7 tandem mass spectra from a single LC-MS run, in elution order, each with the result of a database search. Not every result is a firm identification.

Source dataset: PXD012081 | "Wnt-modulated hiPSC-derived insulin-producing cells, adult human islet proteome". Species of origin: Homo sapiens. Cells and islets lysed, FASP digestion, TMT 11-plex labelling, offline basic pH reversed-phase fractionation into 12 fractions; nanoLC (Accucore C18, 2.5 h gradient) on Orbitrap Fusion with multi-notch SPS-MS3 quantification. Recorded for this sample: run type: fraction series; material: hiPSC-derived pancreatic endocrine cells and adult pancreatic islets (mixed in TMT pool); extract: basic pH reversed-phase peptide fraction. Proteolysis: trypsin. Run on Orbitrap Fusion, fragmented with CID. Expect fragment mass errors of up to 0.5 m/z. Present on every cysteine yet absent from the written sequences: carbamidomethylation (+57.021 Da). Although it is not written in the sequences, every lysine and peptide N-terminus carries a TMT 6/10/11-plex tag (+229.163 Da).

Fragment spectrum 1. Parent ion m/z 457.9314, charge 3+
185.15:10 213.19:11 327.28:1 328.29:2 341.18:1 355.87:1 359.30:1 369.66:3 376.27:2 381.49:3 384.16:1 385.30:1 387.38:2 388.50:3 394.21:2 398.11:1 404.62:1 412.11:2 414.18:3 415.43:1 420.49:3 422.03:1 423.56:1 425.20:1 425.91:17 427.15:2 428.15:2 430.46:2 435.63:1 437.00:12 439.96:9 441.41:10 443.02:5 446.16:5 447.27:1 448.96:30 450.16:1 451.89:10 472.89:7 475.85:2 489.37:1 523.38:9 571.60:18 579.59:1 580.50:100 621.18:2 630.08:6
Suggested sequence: unidentified

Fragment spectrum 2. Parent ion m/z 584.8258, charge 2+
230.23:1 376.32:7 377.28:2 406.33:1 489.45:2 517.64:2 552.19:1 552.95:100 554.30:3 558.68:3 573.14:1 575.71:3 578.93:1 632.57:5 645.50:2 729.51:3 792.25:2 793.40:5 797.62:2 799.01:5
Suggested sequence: unassigned

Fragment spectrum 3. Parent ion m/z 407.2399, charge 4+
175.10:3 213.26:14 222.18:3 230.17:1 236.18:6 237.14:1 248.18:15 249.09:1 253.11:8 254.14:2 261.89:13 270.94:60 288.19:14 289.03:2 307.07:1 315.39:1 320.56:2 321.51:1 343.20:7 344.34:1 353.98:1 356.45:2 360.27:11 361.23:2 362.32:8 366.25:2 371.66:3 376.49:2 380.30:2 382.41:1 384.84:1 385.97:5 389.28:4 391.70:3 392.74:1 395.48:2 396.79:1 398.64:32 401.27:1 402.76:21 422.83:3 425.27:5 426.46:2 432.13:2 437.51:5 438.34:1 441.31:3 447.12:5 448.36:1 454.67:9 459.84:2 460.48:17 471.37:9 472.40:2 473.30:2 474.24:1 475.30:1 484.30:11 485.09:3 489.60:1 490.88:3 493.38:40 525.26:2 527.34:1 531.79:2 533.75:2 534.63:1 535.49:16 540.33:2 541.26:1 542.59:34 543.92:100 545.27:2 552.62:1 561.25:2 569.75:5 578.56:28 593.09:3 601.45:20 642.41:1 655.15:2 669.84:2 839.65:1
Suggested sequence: unidentified

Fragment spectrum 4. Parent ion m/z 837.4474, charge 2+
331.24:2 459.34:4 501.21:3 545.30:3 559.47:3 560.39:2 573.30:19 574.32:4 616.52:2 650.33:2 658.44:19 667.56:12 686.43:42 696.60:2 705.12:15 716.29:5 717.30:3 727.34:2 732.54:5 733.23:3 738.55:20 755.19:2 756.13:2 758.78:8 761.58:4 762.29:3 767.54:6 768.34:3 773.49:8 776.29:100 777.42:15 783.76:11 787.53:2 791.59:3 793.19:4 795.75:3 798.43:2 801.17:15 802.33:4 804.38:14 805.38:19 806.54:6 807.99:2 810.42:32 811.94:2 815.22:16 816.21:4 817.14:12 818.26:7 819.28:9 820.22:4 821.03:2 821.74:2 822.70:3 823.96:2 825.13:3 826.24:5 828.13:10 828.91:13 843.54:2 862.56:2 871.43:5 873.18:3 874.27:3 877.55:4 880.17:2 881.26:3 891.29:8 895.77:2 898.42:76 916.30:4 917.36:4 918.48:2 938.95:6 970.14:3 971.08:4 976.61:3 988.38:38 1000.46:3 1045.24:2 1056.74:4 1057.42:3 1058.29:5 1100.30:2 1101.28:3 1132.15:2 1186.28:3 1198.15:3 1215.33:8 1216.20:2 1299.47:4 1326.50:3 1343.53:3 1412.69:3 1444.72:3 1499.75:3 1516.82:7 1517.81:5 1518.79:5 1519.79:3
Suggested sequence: no confident match

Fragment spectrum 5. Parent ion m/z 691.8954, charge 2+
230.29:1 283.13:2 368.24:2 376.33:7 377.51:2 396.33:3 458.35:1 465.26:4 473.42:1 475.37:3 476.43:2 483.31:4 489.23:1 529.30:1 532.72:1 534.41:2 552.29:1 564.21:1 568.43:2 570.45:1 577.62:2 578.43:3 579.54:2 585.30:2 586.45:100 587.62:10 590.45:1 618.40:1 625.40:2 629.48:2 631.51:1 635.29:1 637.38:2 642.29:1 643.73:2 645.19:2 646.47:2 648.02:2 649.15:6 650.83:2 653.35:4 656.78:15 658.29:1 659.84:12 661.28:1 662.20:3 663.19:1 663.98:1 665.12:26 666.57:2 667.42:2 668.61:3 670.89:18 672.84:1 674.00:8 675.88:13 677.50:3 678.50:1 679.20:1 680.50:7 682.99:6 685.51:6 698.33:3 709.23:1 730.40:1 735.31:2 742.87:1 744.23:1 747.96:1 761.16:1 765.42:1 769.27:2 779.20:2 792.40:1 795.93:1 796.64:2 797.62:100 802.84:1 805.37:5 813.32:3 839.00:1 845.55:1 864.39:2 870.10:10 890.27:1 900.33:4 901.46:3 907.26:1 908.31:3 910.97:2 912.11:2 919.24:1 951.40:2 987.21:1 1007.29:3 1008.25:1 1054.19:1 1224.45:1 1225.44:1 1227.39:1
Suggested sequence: no peptide assigned

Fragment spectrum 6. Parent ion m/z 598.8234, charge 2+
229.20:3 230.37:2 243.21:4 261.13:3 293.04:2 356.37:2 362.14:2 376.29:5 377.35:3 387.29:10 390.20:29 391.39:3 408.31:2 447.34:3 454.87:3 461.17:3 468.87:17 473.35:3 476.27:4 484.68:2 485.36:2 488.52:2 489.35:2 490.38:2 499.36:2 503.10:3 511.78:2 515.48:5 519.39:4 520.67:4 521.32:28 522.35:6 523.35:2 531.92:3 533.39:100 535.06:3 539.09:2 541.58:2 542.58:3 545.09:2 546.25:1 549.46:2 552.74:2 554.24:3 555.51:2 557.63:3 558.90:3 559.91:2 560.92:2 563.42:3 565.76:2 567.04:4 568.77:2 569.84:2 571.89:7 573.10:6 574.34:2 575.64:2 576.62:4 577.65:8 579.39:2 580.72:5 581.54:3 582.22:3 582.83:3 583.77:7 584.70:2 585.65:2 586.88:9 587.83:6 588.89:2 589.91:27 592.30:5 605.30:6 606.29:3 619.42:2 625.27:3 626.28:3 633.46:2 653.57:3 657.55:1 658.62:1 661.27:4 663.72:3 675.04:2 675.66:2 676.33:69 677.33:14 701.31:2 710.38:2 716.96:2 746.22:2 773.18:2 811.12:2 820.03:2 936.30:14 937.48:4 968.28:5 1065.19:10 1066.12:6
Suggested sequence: FVEAPYEI
Confidence: 0.99
Modified residues: only the fixed ones
Bond coverage: 4 of 7
Marked peaks: 261.13 (y2); 476.27 (b2); 521.32 (y4); 522.35 (y4 13C); 589.91 (prec-H2O^2); 592.30 (y5); 605.30 (b3); 606.29 (b3 13C); 676.33 (b4); 677.33 (b4 13C); 936.30 (b6); 937.48 (b6 13C)

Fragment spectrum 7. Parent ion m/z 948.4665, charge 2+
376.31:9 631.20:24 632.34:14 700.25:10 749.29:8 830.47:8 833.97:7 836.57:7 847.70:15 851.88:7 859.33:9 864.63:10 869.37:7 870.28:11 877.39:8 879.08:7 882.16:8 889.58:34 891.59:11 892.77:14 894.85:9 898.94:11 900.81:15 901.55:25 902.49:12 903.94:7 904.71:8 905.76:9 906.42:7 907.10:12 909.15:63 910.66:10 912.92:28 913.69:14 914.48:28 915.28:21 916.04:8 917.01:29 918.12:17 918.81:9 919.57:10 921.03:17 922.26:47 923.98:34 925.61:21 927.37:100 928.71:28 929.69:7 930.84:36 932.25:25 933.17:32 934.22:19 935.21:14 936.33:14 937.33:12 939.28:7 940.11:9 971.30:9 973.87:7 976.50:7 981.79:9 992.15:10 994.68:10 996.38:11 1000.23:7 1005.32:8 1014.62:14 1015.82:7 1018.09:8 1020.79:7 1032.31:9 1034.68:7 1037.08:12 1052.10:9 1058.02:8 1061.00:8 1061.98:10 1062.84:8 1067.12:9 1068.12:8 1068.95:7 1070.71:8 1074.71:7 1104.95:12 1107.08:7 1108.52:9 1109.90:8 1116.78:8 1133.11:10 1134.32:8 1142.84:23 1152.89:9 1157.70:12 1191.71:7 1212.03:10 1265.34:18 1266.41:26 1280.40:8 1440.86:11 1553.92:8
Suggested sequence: unassigned